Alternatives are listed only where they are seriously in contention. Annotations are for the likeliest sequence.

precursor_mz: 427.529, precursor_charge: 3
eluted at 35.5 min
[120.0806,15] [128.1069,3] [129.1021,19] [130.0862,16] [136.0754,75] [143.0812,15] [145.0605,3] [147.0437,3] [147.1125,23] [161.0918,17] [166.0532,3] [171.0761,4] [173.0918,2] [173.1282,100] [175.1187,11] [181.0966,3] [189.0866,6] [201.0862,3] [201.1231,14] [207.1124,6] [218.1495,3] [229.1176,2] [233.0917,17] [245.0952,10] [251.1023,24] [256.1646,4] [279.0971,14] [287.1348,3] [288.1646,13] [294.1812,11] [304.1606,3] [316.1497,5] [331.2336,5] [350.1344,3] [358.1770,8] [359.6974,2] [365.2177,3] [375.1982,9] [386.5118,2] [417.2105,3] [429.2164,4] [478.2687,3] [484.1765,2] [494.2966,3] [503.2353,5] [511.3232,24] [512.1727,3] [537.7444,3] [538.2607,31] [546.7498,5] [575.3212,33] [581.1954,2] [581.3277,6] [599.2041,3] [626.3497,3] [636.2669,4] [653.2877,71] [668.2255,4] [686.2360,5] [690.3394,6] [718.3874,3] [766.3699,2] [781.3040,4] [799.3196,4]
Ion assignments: 147.1125 -> y(1)+ +K, 294.1812 -> y(2)+ +F, 494.2966 -> y(4)+ +SL, 581.3277 -> y(5)+ +S, 718.3874 -> y(6)+ +H, 359.6974 -> y(6)++, 417.2105 -> y(7)++ +D, 503.2353 -> y(9)++ +GD, 546.7498 -> y(10)++ +S, 189.0866 -> b(2)+ +ST, 129.1021 -> y(1)-H2O+, 130.0862 -> y(1)-NH3+, 537.7444 -> y(10)-H2O++, 171.0761 -> b(2)-H2O+, 161.0918 -> a(2)+, 120.0806 -> imm. F
Ranked matches:
- STSGDDHSSLFK | very high
Modifications: none | Elemental formula: C53H81N15O22 | Bond coverage: 8 of 11 | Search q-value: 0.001

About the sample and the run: In terms of species, the sample is from Marchantia polymorpha. Digestion protease: trypsin. MS2 spectra: HCD, acquired on Orbitrap Exploris 480.